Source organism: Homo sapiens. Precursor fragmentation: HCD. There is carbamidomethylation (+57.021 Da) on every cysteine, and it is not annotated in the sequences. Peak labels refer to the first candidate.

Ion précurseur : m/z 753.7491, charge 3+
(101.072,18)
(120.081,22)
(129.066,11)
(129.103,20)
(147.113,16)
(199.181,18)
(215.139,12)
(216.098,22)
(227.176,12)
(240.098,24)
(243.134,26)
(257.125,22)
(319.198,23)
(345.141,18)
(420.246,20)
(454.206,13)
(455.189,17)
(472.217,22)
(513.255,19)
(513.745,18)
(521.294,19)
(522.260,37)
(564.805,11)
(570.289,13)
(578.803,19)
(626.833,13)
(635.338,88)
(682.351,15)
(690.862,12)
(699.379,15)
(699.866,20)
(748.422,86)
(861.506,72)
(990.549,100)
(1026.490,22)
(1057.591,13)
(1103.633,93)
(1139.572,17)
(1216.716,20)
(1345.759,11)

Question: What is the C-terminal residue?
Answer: K, that is, lysine.

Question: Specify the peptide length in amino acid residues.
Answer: Peptide length = 20 residues.

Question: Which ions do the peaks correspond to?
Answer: 147.113 y1 +K, 319.198 y3 +TA, 420.246 y4 +T, 521.294 y5 +T, 635.338 y6 +N, 748.422 y7 +L, 861.506 y8 +L, 990.549 y9 +E, 1103.633 y10 +L, 1216.716 y11 +I, 1345.759 y12 +E, 257.125 b2 +QQ, 129.103 y1-H2O, 1057.591 y19-NH3++, 240.098 b2-NH3, 101.072 a1, 199.181 IL-CO internal, 215.139 EI-CO internal, 216.098 QS internal, 227.176 IL internal, 243.134 EI internal, 345.141 SQE internal

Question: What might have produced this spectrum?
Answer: QQSKKVSQEILELLNTTTAK
Reliability: 0.90